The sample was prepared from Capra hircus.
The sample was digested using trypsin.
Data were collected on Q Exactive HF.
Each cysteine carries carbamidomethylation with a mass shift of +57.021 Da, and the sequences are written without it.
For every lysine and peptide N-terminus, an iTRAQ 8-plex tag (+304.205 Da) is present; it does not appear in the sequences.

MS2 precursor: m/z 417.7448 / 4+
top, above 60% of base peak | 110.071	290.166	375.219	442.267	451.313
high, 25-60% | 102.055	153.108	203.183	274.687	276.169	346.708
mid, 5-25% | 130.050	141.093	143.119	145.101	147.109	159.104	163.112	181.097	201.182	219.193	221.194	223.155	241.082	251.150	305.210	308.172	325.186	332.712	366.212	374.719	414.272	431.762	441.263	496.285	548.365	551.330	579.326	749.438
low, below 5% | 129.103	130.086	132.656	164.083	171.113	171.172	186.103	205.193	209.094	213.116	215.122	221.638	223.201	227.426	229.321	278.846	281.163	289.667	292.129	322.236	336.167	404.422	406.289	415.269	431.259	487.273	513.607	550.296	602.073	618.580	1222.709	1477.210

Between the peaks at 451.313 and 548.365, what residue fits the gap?
The gap amounts to 97.052; the matching residue is proline (P) at residue mass 97.053.

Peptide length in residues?
Residue count: 9.

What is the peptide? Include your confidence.
HHLGLEEPK
Estimated probability: 99%
Other possibilities: none close

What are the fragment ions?
102.055 [immonium E]; 110.071 [immonium H]; 171.113 [internal-LG]; 221.638 [b1++]; 223.155 [internal-HL-CO]; 251.150 [internal-HL]; 274.687 [y2++]; 281.163 [b2-H2O++]; 290.166 [b2++]; 305.210 [tag ion]; 308.172 [internal-HLG]; 346.708 [b3++]; 366.212 [b4-H2O++]; 375.219 [b4++]; 414.272 [a1+]; 431.762 [b5++]; 442.267 [b1+]; 451.313 [y1+]; 487.273 [b6-H2O++]; 496.285 [b6++]; 548.365 [y2+]; 551.330 [a2+]; 579.326 [b2+]; 749.438 [b4+]

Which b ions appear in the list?
b1, b2, b3, b4, b5 and b6.